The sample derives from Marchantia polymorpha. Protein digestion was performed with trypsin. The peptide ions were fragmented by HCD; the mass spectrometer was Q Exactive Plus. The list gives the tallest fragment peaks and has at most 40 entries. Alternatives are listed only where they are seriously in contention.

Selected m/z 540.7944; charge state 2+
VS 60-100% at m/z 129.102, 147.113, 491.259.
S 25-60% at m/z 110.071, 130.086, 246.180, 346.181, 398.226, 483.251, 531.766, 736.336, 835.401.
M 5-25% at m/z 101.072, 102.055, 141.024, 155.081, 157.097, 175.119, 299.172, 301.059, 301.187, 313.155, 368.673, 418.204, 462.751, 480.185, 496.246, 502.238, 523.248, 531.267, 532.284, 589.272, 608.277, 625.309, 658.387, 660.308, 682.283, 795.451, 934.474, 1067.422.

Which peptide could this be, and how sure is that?
VGEHNAQVVK, very high, 99%

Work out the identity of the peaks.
[(101.072, "imm(Q)"), (102.055, "imm(E)"), (110.071, "imm(H)"), (129.102, "a2"), (130.086, "y1-NH3"), (147.113, "y1"), (157.097, "b2"), (246.180, "y2"), (299.172, "int AQV"), (368.673, "b7²⁺"), (398.226, "y7²⁺"), (418.204, "b8²⁺"), (462.751, "y8²⁺"), (491.259, "y9²⁺"), (532.284, "parent-NH3²⁺"), (608.277, "b6"), (658.387, "y6"), (736.336, "b7"), (795.451, "y7"), (835.401, "b8"), (934.474, "b9")]

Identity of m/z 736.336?
The ion at m/z 736.336 is b7, corresponding to the first 7 residues (VGEHNAQ), charge 1+.